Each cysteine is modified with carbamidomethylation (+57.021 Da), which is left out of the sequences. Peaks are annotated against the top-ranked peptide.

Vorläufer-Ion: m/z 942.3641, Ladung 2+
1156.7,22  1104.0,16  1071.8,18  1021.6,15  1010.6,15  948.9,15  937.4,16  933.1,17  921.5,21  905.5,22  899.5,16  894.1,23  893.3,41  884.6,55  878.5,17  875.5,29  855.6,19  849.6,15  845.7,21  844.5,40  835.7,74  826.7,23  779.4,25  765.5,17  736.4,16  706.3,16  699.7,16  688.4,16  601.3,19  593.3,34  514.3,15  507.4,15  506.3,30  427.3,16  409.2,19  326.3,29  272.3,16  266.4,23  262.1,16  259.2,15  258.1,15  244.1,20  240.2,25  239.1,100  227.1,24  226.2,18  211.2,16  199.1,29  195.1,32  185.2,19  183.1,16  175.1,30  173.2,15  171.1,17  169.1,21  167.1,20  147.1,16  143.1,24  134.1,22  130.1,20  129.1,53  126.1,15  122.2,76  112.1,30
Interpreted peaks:
175.1,y1
211.2,a2
239.1,b2
244.1,y2-H2O
262.1,y2
326.3,b3
409.2,y3 or b4-H2O
427.3,b4
506.3,y4
514.3,b5
593.3,y5
601.3,b6
779.4,y7
893.3,precursor-H3PO4++
ID: THSTSSS(ph)LGS(ph)GESPFSR
Posterior probability: 45%
Other possibilities: THSTSS(ph)SLGS(ph)GESPFSR (confidence 15%); THSTS(ph)SSLGS(ph)GESPFSR (confidence 10%); THSTSS(ph)S(ph)LGSGESPFSR (confidence 5%)
Precursor neutral mass: 1882.714 Da

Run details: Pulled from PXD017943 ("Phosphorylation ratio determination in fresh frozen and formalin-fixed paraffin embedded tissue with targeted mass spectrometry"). Organism(s): Homo sapiens. Recorded for this sample: material: formalin-fixed paraffin-embedded brain tissue; clinical group: normal brain. The data come from Orbitrap Fusion Lumos. Fragment tolerance: 0.5 m/z.